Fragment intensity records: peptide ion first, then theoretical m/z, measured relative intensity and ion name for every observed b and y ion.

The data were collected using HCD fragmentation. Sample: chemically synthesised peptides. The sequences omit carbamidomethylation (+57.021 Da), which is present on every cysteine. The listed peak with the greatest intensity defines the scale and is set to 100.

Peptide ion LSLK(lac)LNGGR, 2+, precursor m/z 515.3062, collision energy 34
175.119	6	y1
201.123	19	b2
232.140	3	y2
289.162	11	y3
314.207	15	b3
358.706	11	y6 2+
403.205	43	y4
415.248	12	y7 2+
428.250	2	b8 2+
458.764	1	y8 2+
514.324	5	b4
516.289	100	y5
716.405	79	y6
829.489	51	y7
916.521	45	y8

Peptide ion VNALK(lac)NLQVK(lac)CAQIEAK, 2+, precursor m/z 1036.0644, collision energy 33
147.113	14	y1
214.119	62	b2
218.150	27	y2
285.156	100	b3
347.193	23	y3
398.240	12	b4
460.277	17	y4
588.335	20	y5
598.356	9	b5
659.372	22	y6
712.399	8	b6
825.483	13	b7
1052.610	6	b9

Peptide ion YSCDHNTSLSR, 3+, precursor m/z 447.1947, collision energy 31
175.119	27	y1
251.103	11	b2
262.151	30	y2
339.182	1	y6 2+
375.235	17	y3
407.712	6	y7 2+
462.267	13	y4
465.225	41	y8 2+
545.241	18	y9 2+
563.315	16	y5
588.757	100	y10 2+
677.358	15	y6
814.417	4	y7
929.444	51	y8

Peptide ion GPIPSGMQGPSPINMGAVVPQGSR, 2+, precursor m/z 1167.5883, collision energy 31
155.081	17	b2
175.119	6	y1
262.151	4	y2
268.166	5	b3
319.172	8	y3
365.218	2	b4
447.231	1	y4
452.250	3	b5
509.272	3	b6
544.284	100	y5
640.312	7	b7
643.352	18	y6
742.421	5	y7
768.371	7	b8
783.906	2	y16 2+
813.458	4	y8
825.392	6	b9
847.936	2	y17 2+
870.479	9	y9
913.456	1	y18 2+
922.445	1	b10
1001.520	5	y10
1009.477	2	b11
1034.009	12	y21 2+
1090.551	2	y22 2+
1106.530	1	b12
1115.563	10	y11
1219.614	3	b13
1325.699	7	y13
1333.657	1	b14
1412.731	2	y14
1464.697	1	b15
1509.784	9	y15
1566.806	11	y16
1592.756	1	b17
1691.824	1	b18
1694.864	2	y17
1790.893	1	b19
1825.905	1	y18
1882.926	1	y19